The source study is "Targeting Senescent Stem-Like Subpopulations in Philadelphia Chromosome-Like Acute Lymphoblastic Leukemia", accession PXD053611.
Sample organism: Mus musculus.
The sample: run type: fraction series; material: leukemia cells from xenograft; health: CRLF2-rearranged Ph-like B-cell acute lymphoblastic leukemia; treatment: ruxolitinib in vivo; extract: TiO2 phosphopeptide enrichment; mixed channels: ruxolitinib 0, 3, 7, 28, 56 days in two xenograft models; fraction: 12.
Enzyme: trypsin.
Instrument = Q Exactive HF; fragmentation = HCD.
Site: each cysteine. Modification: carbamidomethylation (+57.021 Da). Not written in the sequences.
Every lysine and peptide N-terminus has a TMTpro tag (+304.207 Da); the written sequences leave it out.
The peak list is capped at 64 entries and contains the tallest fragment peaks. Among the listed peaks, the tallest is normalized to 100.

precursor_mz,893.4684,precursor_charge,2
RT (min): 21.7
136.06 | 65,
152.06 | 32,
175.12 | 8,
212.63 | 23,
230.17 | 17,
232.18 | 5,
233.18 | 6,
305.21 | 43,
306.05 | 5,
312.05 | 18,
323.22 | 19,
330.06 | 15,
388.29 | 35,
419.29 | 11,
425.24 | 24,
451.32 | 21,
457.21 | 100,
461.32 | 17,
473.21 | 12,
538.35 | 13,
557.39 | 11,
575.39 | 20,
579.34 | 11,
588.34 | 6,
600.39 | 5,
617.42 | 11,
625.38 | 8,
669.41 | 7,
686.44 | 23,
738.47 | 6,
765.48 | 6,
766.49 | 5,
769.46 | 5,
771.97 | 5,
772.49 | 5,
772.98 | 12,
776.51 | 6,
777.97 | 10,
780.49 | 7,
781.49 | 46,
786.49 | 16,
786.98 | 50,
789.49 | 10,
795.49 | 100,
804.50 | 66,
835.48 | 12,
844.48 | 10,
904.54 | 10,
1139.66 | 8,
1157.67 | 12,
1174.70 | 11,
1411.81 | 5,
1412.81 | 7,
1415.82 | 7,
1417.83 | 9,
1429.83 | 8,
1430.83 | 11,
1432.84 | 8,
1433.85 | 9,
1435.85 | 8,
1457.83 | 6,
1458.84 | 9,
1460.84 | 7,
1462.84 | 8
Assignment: RRS[+79.9663]PS[+79.9663]LSSK
Assignment confidence: probable
Close rivals: -
PTMs: phosphorylation on S3 and phosphorylation on S5
Error: +1.5 ppm
Backbone bonds with an ion: 6 of 8
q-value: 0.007
Protein: Serine/arginine repetitive matrix protein 1 (Srrm1, Q52KI8)
Location: 670-678
Organism: Mus musculus
Marked peaks:
451.32: y1+
538.35: y2+
625.38: y3+
738.47: y4+
461.32: b1+
617.42: b2+
904.54: y6-H3PO4+
600.39: b2-NH3+
686.44: b3-H3PO4+
844.48: p-H3PO4++
305.21: tag ion